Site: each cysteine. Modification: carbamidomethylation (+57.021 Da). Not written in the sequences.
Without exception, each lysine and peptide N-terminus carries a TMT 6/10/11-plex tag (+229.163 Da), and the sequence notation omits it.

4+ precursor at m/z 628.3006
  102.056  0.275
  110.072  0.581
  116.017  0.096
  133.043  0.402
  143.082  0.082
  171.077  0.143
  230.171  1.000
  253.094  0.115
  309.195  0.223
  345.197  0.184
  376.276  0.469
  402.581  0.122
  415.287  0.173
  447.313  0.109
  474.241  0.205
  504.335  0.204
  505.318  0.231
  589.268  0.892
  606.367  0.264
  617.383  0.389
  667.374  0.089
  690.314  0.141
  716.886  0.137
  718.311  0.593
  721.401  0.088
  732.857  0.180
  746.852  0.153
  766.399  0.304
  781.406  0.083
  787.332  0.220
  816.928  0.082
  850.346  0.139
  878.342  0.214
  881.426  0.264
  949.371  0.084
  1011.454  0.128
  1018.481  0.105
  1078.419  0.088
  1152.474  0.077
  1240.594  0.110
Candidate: DEDECAEGKHDCTEK
Chance of being right: 99%
Formula: C93[13C]12H167N24[15N]3O39S2
Monoisotopic mass: 2509.1670 Da
Intensity explained: 77%
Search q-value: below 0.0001
Protein: Fibrillin-1 (Fbn1, Q61554)
Location: 2249-2263
Organism: Mus musculus
Measured neutral mass: 2509.173 Da
Peaks accounted for: E immonium 102.056; H immonium 110.072; C(cam) immonium 133.043; intact tag 230.171; int HD 253.094; b1 345.197; y1 376.276; int GK 415.287; b2 474.241; y2 505.318; b3 589.268; y3 606.367; int GKHD 667.374; a4 690.314; y8^2 716.886; b4 718.311; b9^2 746.852; y4 766.399; y9^2 781.406; y10^2 816.928; a5 850.346; b5 878.342; y5 881.426; b6 949.371; y6 1018.481; b7 1078.419

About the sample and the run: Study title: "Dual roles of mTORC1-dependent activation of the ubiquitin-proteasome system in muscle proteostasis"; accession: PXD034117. The analysed material came from Mus musculus. Sample conditions: material: skeletal muscle. Peptides were generated by digestion with trypsin. The mass spectrometer used for acquisition was Q Exactive HF.